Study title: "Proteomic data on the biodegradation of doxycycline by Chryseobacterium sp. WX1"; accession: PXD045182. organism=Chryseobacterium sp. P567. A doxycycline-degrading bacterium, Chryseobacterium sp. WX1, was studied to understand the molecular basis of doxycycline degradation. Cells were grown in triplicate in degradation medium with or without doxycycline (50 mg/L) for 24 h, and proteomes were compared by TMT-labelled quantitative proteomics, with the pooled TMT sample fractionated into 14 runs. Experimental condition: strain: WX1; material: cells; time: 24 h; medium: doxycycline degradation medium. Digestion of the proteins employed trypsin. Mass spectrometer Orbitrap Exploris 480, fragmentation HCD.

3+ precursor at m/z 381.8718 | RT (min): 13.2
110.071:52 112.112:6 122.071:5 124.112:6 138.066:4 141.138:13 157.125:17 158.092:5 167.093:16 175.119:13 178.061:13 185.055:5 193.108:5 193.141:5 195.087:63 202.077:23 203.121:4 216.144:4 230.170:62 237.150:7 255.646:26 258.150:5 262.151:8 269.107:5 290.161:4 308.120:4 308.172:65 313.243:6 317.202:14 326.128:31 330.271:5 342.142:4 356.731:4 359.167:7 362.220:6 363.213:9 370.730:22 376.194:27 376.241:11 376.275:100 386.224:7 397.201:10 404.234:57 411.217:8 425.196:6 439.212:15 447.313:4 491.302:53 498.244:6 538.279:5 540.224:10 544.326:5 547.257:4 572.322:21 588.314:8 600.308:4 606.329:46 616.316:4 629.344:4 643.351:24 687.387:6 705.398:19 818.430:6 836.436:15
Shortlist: {"LGHMVDDK(+229.16)": "99%"}
Mods: a TMT 6/10/11-plex tag on K8
Elemental formula: C46[13C]4H83N12[15N]O15S
Monoisotopic mass: 1142.5957 Da
Error: -1.8 ppm
Precursor neutral mass: 1142.594 Da
Residues whose order the peaks leave open: L1-H3
Identified fragments:
ion	m/z
H immonium	110.071
internal GH-CO	167.093
internal GH	195.087
whole tag	230.170
y2-H2O++	237.150
internal HM	269.107
b3-H2O+	290.161
b3+	308.172
internal GHM	326.128
p-NH3+++	376.194
y1+	376.275
a4+	411.217
internal GHMV	425.196
b4+	439.212
y2+	491.302
b5+	538.279
y3-H2O+	588.314
y3+	606.329
y4-H2O+	687.387
y4+	705.398
y5-H2O+	818.430
y5+	836.436